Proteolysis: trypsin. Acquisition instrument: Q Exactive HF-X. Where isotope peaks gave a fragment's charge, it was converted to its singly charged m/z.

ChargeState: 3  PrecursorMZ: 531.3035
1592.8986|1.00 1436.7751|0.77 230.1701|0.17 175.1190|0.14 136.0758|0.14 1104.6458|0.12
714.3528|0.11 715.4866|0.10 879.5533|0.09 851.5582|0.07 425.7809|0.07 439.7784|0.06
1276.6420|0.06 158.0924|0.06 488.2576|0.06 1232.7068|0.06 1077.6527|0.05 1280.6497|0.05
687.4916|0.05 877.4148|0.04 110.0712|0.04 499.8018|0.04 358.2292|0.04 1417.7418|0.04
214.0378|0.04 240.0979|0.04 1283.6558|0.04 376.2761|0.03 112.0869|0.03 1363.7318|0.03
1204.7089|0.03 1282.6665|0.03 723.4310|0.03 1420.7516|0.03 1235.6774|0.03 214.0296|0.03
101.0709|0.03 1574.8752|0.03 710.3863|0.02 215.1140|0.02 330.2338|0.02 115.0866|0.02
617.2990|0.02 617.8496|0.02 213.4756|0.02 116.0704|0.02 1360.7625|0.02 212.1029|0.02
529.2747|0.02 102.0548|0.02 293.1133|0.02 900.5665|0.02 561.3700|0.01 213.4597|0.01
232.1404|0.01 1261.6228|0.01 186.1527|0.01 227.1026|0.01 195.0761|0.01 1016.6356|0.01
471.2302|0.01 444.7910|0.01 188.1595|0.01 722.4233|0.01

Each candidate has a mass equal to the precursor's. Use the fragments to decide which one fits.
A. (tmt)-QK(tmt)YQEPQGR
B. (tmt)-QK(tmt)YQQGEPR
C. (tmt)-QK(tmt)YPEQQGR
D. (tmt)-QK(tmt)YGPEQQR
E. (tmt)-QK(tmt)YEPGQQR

Option: C; peptide: (tmt)-QK(tmt)YPEQQGR. The number of matched b and y ions is 10 for A, 7 for B, 12 for C, 7 for D and 9 for E.

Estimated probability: 0.99
Ion assignments: 101.0709 -> immonium Q, 102.0548 -> immonium E, 112.0869 -> immonium R-17, 136.0758 -> immonium Y, 158.0924 -> y1-17, 175.1190 -> y1, 215.1140 -> y2-17, 230.1701 -> cleaved tag, 232.1404 -> y2, 330.2338 -> a1, 358.2292 -> b1, 439.7784 -> b3^2, 471.2302 -> y4-17, 488.2576 -> y4, 617.2990 -> y5, 687.4916 -> a2, 714.3528 -> y6, 715.4866 -> b2, 877.4148 -> y7, 1104.6458 -> b5, 1204.7089 -> a6, 1232.7068 -> b6, 1360.7625 -> b7